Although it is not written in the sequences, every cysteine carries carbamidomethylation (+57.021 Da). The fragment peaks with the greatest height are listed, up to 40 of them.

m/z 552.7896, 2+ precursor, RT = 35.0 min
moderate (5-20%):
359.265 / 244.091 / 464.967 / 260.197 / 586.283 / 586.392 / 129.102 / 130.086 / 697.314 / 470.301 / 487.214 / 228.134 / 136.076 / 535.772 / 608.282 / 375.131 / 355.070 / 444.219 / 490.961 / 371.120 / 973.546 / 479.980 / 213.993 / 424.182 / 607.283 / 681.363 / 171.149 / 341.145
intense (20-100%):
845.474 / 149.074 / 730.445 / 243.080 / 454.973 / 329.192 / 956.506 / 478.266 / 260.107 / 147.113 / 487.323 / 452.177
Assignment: MQDGSVQVIK
Match confidence: 0.99
Matched intensity: 60% | Cleavages seen: 7 of 9 | Organism: Homo sapiens | Precursor neutral mass: 1103.565 Da | Stretches of unproven order: M1-Q2, G4-S5
Fragment ions: 845.474 y8; 730.445 y7; 243.080 b2-17; 956.506 y9-17; 478.266 y9-18^2+; 260.107 b2; 147.113 y1; 487.323 y4; 359.265 y3; 244.091 int QD; 260.197 y2; 586.392 y5; 129.102 y1-18; 130.086 y1-17; 470.301 y4-17; 228.134 int VQ; 375.131 b3

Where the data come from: Organism(s): Homo sapiens. Fragmentation was carried out by HCD.